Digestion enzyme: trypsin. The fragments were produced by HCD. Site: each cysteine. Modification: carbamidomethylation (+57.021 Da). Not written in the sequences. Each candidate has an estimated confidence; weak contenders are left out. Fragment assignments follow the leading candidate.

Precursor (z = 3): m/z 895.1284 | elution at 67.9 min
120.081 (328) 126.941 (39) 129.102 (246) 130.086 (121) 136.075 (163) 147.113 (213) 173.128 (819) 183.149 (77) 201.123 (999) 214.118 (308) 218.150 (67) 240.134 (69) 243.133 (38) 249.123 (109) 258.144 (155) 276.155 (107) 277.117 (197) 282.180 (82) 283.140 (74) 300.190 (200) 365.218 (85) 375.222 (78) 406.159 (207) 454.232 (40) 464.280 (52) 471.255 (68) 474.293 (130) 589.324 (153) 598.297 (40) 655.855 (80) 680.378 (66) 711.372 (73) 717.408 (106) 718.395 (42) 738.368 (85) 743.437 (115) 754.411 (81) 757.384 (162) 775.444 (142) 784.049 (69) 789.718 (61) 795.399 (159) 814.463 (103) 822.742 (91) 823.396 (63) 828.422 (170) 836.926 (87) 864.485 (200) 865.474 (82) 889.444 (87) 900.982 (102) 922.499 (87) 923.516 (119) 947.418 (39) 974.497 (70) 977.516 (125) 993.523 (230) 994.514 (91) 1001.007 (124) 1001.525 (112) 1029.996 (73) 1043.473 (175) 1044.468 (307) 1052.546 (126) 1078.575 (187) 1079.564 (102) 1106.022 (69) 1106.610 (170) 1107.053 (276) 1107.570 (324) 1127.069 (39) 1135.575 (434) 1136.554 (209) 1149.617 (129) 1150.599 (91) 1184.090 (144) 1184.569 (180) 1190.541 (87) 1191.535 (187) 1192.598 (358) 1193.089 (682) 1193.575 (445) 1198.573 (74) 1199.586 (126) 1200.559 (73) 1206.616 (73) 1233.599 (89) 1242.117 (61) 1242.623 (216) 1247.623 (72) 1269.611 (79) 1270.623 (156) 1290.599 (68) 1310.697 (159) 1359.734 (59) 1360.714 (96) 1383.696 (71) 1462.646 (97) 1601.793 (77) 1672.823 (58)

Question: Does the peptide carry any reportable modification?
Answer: No, nothing to report.

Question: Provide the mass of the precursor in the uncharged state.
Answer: Subtract 1.00728 from the m/z and multiply the result by 3: 2682.363 Da.

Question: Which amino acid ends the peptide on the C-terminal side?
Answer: Lysine, K.

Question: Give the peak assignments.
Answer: y1 (147.11), y2 (276.16), y3 (375.22), y4 (474.29), y5 (589.32), y6 (717.41), y7 (864.49), y8 (993.52), y9 (1106.61), y11 (1310.70), y11 2+ (655.86), y13 (1601.79), y14 2+ (836.93), y15 2+ (900.98), y17 2+ (1001.01), y19 2+ (1107.05), y20 2+ (1135.58), y21 2+ (1192.60), y21 3+ (795.40), y22 2+ (1242.12), b2 (201.12), b3 (300.19), b5 (471.26), y1-H2O (129.10), y1-NH3 (130.09), y2-H2O (258.14), y12-NH3 2+ (711.37), y14-NH3 2+ (828.42), y20-NH3 2+ (1127.07), y21-NH3 2+ (1184.09), y22-NH3 2+ (1233.60), b3-H2O (282.18), b5-NH3 (454.23), b16-H2O (1672.82), a2 (173.13), precursor-NH3 3+ (889.44), internal-VN (214.12), internal-LE (243.13), internal-EF-CO (249.12), internal-EF (277.12), imm(F) (120.08), imm(Y) (136.08)

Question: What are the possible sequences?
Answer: SLVNGPDAEKAYQGFLEFKDVVEK, probability 99%